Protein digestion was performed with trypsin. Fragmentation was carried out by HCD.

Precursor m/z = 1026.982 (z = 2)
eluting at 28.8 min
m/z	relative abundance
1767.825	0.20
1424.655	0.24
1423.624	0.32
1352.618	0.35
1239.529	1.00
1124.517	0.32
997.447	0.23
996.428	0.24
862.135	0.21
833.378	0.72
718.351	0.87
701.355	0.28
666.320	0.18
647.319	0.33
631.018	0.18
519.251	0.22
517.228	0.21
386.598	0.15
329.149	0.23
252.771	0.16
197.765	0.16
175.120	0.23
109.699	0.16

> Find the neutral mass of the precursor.
Result 2051.949 Da; calc: (m/z − 1.00728) × 2.

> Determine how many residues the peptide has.
19 residues in total.

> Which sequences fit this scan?
IATSQEAIDQYN[+0.9840]AQATGDR - 99%

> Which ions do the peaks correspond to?
175.12: y1+, 329.15: int QEA, 519.25: y5+, 647.32: y6+, 701.36: b7+, 718.35: y7+, 833.38: y8+, 996.43: y9+, 1124.52: y10+, 1239.53: y11+, 1352.62: y12+, 1423.62: y13+

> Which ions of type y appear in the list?
y1, y5, y6, y7, y8, y9, y10, y11, y12 and y13.